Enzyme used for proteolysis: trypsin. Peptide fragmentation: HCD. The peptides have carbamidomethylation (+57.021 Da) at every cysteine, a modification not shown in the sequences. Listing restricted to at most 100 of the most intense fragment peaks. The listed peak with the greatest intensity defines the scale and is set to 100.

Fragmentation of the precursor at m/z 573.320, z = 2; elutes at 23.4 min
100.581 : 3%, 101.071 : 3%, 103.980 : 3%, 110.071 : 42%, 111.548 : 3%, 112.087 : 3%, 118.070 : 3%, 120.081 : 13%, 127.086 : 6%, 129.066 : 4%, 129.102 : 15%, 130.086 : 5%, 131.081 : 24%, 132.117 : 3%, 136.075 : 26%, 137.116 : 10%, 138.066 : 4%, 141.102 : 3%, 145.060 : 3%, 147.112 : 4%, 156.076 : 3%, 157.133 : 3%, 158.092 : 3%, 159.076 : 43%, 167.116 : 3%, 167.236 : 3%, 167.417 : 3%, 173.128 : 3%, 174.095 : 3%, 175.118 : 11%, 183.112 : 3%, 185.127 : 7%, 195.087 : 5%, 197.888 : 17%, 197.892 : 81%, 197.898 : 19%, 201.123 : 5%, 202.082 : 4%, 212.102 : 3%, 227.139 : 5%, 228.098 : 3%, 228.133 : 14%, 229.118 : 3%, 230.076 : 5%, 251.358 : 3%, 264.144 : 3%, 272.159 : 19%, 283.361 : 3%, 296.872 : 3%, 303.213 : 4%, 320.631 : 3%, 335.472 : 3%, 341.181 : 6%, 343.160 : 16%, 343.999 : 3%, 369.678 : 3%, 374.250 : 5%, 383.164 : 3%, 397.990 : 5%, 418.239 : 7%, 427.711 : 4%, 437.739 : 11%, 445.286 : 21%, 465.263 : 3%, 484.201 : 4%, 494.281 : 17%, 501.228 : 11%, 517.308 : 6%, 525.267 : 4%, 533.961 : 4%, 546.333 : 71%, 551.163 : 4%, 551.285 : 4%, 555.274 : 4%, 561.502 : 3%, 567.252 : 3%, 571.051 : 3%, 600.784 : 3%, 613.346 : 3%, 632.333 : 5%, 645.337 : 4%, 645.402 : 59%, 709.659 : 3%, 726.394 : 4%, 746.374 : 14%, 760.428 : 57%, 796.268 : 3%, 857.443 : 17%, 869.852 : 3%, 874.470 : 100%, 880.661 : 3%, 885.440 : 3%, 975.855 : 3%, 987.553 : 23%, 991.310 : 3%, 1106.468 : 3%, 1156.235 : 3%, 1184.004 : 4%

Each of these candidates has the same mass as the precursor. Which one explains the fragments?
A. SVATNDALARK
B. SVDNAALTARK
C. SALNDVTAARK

C, namely SALNDVTAARK. For the b and y ions, the match counts are 3 for A, 3 for B and 14 for C.

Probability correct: 90%
Peak labels: 112.09 -> imm(R-NH3), 129.10 -> y1-H2O, 130.09 -> y1-NH3, 131.08 -> a2, 147.11 -> y1, 157.13 -> internal AL-CO, 159.08 -> b2, 173.13 -> internal VT-CO, 183.11 -> internal VT-H2O, 185.13 -> internal AL, 201.12 -> internal VT, 202.08 -> internal ND-CO, 228.13 -> internal LN, 230.08 -> internal ND, 272.16 -> b3, 303.21 -> y2, 343.16 -> internal LND, 374.25 -> y3, 437.74 -> y8++, 445.29 -> y4, 484.20 -> b5-NH3, 494.28 -> y9++, 501.23 -> b5, 546.33 -> y5, 645.40 -> y6, 760.43 -> y7, 857.44 -> y8-NH3, 874.47 -> y8, 987.55 -> y9